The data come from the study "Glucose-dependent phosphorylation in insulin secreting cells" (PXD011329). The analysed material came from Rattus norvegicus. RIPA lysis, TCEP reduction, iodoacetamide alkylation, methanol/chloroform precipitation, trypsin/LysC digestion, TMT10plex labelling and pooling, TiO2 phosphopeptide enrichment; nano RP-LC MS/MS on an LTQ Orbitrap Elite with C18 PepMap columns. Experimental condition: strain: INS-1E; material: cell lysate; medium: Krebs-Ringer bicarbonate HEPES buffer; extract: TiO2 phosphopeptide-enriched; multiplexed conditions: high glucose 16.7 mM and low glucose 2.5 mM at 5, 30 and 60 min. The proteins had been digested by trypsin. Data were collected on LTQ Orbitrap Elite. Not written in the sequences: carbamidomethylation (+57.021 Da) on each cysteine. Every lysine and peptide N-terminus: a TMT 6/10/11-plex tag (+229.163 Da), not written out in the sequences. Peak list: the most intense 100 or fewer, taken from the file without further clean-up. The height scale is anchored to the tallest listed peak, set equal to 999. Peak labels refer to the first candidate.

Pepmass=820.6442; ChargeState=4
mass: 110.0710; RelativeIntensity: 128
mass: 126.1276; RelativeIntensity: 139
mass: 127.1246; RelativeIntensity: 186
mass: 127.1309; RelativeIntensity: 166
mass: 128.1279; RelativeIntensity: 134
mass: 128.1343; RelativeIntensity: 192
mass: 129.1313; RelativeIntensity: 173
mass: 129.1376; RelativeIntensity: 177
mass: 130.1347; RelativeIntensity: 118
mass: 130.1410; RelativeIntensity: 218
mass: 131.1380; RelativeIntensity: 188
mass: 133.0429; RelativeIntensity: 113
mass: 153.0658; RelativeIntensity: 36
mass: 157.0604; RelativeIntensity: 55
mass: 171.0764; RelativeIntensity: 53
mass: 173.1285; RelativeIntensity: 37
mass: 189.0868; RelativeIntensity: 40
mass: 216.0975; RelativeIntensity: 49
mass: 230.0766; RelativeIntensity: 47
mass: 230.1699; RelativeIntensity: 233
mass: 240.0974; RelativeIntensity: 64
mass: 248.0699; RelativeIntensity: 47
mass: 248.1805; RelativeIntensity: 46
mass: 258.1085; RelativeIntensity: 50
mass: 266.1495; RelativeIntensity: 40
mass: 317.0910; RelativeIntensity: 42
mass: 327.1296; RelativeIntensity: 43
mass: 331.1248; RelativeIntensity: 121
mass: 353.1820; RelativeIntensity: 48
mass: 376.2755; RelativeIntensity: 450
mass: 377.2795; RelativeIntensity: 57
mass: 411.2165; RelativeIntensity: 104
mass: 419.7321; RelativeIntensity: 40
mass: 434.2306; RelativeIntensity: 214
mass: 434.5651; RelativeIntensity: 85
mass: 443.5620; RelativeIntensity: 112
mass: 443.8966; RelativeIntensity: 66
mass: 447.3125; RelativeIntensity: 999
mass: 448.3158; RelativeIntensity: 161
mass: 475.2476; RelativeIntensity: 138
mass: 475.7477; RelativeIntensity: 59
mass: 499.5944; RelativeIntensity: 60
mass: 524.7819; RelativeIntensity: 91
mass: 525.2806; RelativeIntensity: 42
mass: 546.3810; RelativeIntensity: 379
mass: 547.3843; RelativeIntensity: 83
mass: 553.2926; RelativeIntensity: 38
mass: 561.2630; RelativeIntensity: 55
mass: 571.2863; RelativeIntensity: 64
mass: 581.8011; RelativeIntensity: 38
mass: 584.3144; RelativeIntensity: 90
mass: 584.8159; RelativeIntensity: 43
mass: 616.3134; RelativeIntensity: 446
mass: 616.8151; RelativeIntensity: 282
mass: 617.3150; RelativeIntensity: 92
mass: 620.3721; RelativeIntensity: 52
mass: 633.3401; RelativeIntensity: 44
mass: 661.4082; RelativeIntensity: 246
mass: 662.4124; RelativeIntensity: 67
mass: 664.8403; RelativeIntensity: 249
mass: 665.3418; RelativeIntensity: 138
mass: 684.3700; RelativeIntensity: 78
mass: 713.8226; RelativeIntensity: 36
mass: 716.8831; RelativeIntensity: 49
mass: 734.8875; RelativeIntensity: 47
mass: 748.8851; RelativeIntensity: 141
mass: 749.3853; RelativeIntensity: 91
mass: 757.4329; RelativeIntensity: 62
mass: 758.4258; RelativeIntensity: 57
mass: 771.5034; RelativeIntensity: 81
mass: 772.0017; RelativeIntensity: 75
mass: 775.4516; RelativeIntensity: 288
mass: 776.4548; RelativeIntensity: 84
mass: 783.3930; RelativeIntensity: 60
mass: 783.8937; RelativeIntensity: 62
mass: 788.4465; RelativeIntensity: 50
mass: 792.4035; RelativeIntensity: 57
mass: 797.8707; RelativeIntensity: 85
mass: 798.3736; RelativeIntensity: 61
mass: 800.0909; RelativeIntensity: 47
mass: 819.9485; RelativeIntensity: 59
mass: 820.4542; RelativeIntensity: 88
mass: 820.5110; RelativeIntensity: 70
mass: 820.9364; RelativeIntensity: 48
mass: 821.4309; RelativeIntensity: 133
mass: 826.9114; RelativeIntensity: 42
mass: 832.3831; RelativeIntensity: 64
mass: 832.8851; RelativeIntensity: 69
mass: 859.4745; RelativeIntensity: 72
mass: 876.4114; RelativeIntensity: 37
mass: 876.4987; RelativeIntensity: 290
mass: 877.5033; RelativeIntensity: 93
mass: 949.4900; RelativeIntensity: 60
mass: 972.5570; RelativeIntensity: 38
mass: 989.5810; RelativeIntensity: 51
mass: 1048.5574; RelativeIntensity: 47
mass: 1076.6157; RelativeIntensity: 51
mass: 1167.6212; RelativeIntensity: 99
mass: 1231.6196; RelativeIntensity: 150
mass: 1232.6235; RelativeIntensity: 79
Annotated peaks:
* 376.2755 = y1
* 447.3125 = y2
* 546.3810 = y3
* 661.4082 = y4
* 775.4516 = y5
* 876.4987 = y6
* 989.5810 = y7
* 1076.6157 = y8
* 434.2306 = b2
* 571.2863 = b3
* 684.3700 = b4
* 411.2165 = b5++
* 949.4900 = b6
* 475.2476 = b6++
* 1048.5574 = b7
* 524.7819 = b7++
* 553.2926 = b8++
* 581.8011 = b9++
* 713.8226 = b11++
* 797.8707 = b13++
* 561.2630 = b14+++
* 758.4258 = y5-NH3
* 859.4745 = y6-NH3
* 972.5570 = y7-NH3
* 620.3721 = b4-CH4SO
* 757.4329 = b5-CH4SO
* 1231.6196 = b10-H3PO4
* 616.3134 = b10-H3PO4++
* 664.8403 = b11-H3PO4++
* 748.8851 = b13-H3PO4++
* 792.4035 = b14-H3PO4++
* 832.3831 = b14-H2O++
* 171.0764 = internal ST-H2O
* 189.0868 = internal ST
* 216.0975 = internal TN
* 230.0766 = internal ND
* 248.0699 = internal SC
* 266.1495 = internal PPA
* 331.1248 = internal TND
* 353.1820 = internal PPAS
* 110.0710 = immonium H
* 133.0429 = immonium C(cam)
* 230.1699 = whole tag
* 126.1276 = tag reporter
* 127.1246 = tag reporter
* 127.1309 = tag reporter
* 128.1279 = tag reporter
* 128.1343 = tag reporter
* 129.1313 = tag reporter
* 129.1376 = tag reporter
* 130.1347 = tag reporter
* 130.1410 = tag reporter
* 131.1380 = tag reporter
* 377.2795 = y1 13C
* 448.3158 = y2 13C
* 475.7477 = b6++ 13C
* 525.2806 = b7++ 13C
* 547.3843 = y3 13C
* 616.8151 = b10-H3PO4++ 13C
* 617.3150 = b10-H3PO4++ 13C2
* 662.4124 = y4 13C
* 665.3418 = b11-H3PO4++ 13C
* 749.3853 = b13-H3PO4++ 13C
* 776.4548 = y5 13C
* 798.3736 = b13++ 13C
* 832.8851 = b14-H2O++ 13C
* 877.5033 = y6 13C
* 1232.6235 = b10-H3PO4 13C
Rank 1: GM(ox)HIHQVGGS(ph)PPASSTSSCSLTNDVAK
Assignment confidence: very high, 99%
Modifications: oxidation on M2 and phosphorylation on S10
Theoretical neutral mass: 3278.5467 Da
Precursor mass error: +0.3 ppm
Share of listed intensity explained: 83%
Cleavages seen: 19 of 26
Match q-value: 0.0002
Source protein: Regulatory associated protein of MTOR, complex 1 (Rptor, D3ZDU2)
Residues: 886-912
Taxon: Rattus norvegicus
Neutral mass: 3278.548 Da
Order taken from the database: G1-M2, S10-P11, P12-A13, S15-C19